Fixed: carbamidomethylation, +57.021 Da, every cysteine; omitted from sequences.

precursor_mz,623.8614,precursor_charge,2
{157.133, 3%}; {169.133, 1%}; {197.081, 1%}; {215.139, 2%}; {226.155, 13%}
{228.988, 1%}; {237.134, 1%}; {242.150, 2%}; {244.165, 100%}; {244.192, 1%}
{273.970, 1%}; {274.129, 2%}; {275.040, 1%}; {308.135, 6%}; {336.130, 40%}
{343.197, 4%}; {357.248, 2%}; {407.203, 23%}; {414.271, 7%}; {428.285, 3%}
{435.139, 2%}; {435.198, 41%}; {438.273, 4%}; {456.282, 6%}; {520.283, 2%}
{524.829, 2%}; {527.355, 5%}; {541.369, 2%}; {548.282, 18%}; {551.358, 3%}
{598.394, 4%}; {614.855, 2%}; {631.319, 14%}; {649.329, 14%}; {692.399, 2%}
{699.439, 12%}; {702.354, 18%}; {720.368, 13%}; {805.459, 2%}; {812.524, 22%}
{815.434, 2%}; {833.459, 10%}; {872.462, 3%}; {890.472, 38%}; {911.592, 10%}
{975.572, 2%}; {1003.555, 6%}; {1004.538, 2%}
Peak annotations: 215.139 is internal-LT; 226.155 is y2-18; 237.134 is internal-HV; 242.150 is internal-AIG; 244.165 is y2; 308.135 is a3; 336.130 is b3; 343.197 is internal-TAIG; 357.248 is y3; 407.203 is a4; 414.271 is y4; 435.198 is b4; 524.829 is y10^2; 527.355 is y5; 548.282 is b5; 598.394 is y6; 614.855 is prec-18^2; 631.319 is b6-18; 649.329 is b6; 699.439 is y7; 702.354 is b7-18; 720.368 is b7; 812.524 is y8; 815.434 is b8-18; 872.462 is b9-18; 890.472 is b9; 911.592 is y9; 1003.555 is b10
Proposed peptide: [Gln->pyro-Glu]-QSHVLTAIGIPK
Confidence in the match: 99%
PTMs: cyclisation to pyroglutamate on the N-terminus | Molecular formula: C57H95N15O16 | Precursor error: +0.1 ppm | Explained intensity: 89% | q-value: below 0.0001 | From protein: cysteine desulfurase (nifS2, O66947) | Species: Aquifex aeolicus | Neutral mass: 1245.708 Da | Stretches of unproven order: Q1-S2, P11-K12

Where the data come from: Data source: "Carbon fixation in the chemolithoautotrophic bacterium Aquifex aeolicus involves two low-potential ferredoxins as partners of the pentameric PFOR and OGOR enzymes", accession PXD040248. In terms of species, the sample is from Aquifex aeolicus. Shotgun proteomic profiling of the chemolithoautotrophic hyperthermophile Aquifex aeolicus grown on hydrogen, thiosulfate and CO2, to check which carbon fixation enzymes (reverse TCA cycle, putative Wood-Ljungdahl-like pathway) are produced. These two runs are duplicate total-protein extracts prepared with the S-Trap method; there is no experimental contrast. Conditions of this sample: strain: VF5; material: cells; medium: SME mineral medium with H2/CO2 and thiosulfate; time: late exponential phase; extract: soluble fraction. Proteins were cut into peptides with trypsin. For these measurements the instrument was Q Exactive and fragmentation was done by HCD.